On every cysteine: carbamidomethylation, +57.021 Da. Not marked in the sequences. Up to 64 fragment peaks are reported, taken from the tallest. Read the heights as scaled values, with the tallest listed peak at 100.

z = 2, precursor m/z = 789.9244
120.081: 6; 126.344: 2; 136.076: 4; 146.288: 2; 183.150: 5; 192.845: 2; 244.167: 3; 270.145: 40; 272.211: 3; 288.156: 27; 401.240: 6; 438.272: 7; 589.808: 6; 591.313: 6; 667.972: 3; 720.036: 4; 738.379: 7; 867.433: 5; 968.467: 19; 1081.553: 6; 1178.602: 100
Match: SSILPITEFSDITR (very high)
Modifications: none
Calculated monoisotopic mass: 1577.8301 Da
Bond coverage: 6 of 13
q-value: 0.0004
Protein match: Lamina-associated polypeptide 2, isoforms beta/delta/epsilon/gamma (Tmpo, Q61029)
Position in protein: 305-318
Neutral mass: 1577.834 Da
Cleavage: one end was not made by the enzyme
Identified fragments: 591.313 y5, 738.379 y6 +F, 968.467 y8 +TE, 1081.553 y9 +I, 1178.602 y10 +P, 589.808 y10^2, 288.156 b3 +SSI, 401.240 b4 +L, 270.145 b3-H2O, 120.081 immonium F

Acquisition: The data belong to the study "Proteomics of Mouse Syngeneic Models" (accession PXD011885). This one is from Mus musculus. Experimental condition: strain: 4T1; tumor type: breast cancer; extract: membrane-enriched fraction. Proteins were proteolysed with trypsin. Mass spectrometer: Q Exactive. Fragmentation method: HCD.